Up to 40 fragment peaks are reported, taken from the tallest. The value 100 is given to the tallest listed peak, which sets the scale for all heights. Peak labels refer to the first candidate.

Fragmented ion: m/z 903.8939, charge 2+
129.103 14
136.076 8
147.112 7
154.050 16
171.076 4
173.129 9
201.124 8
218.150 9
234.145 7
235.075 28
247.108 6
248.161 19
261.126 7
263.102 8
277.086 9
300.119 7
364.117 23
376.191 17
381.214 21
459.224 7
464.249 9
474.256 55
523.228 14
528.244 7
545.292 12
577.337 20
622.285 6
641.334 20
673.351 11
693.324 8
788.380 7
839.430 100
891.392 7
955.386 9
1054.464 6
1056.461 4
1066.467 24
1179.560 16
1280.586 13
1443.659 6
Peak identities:
| m/z | ion |
|---|---|
| 147.112 | y1 +K |
| 248.161 | y2 +T |
| 474.256 | y4 +PE |
| 545.292 | y5 +A |
| 673.351 | y7 +GA |
| 788.380 | y8 +D |
| 1066.467 | y10 +YD |
| 1179.560 | y11 +L |
| 1443.659 | y13 +YT |
| 235.075 | b2 +SM[Oxidation] |
| 364.117 | b3 +E |
| 129.103 | y1-18 |
| 171.076 | b2-64 |
| 300.119 | b3-64 |
| 136.076 | Imm-Y |
Peptide candidates:
1. SM[Oxidation]EYTLYDDGAAPETK (0.99)
PTMs: oxidation on M2
Chemical formula: C77H115N17O31S
Monoisotopic mass: 1805.7666 Da
Mass error: +3.7 ppm
Bonds covered: 10 of 15
Protein: Myosin motor domain-containing protein (PANT1444_LOCUS8416, A0A7S0HLT6)
Location: 1194-1209
Precursor neutral mass: 1805.773 Da

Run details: The sample comes from Phaeocystis antarctica. Digestion of the proteins employed trypsin. Source instrument: Q Exactive.